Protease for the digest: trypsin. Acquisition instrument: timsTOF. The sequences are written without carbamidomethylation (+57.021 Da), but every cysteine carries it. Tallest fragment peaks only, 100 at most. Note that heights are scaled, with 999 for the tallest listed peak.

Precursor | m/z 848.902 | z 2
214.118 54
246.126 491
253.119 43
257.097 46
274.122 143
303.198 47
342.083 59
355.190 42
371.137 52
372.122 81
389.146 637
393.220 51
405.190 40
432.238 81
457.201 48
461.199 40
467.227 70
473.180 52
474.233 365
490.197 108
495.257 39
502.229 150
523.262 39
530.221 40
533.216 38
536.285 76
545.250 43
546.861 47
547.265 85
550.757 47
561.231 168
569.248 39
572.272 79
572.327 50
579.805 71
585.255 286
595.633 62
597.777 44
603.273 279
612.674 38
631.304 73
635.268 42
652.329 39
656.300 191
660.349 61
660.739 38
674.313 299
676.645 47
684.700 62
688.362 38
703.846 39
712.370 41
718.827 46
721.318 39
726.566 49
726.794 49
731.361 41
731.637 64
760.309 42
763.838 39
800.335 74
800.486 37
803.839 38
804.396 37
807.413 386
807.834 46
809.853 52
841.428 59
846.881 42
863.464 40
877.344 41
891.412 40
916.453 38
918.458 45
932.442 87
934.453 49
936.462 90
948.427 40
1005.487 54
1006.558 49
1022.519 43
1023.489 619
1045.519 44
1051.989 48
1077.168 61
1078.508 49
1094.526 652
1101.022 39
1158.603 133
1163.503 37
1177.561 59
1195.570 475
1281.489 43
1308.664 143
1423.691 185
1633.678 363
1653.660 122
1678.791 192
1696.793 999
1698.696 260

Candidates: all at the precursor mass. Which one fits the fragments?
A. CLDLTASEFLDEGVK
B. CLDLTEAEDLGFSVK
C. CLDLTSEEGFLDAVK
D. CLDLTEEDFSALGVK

Best fit: A

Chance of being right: 99%
Ion assignments: 246.126 = a(2) | 274.122 = b(2) | 303.198 = y(3) | 371.137 = b(3)-H2O | 389.146 = b(3) | 432.238 = y(4) | 474.233 = a(4) | 502.229 = b(4) | 547.265 = y(5) | 585.255 = b(5)-H2O | 603.273 = b(5) | 656.300 = b(6)-H2O | 660.349 = y(6) | 674.313 = b(6) | 703.846 = y(13)-NH3^2 | 807.413 = y(7) | 918.458 = y(8)-H2O | 936.462 = y(8) | 1005.487 = y(9)-H2O | 1023.489 = y(9) | 1094.526 = y(10) | 1177.561 = y(11)-H2O | 1195.570 = y(11) | 1308.664 = y(12) | 1423.691 = y(13) | 1696.793 = prec